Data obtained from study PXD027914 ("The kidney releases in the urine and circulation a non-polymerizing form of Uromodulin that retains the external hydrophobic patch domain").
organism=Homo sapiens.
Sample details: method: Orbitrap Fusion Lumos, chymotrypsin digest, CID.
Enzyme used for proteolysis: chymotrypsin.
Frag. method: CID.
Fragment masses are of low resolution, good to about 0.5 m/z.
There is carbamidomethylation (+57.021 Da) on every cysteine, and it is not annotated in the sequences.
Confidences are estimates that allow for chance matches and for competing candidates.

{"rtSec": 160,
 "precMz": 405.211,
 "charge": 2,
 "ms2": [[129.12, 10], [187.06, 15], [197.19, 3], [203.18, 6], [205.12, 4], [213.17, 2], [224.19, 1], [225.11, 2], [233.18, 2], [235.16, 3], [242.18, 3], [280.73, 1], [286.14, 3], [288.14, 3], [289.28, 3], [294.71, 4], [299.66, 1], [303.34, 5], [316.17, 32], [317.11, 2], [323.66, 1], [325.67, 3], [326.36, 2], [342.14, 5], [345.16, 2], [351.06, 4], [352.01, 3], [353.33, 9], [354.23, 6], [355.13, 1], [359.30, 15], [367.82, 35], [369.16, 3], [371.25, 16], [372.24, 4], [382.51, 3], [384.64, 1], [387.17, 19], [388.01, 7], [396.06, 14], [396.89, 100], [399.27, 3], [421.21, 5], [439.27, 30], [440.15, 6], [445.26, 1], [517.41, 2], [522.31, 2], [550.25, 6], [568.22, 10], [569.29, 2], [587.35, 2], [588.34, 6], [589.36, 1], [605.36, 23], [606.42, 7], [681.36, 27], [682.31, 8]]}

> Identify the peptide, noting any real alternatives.
  KLEPHEG - secure

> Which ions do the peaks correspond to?
205.12	y2
342.14	y3
439.27	y4
568.22	y5
681.36	y6
242.18	b2
371.25	b3
605.36	b5
367.82	b6²⁺
187.06	y2-H2O
421.21	y4-H2O
550.25	y5-H2O
225.11	b2-NH3
353.33	b3-H2O
588.34	b5-NH3
396.06	prec-H2O²⁺
372.24	b3+i
440.15	y4+i
569.29	y5+i
589.36	b5-NH3+i
606.42	b5+i
682.31	y6+i

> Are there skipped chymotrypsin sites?
1 missed: after L2.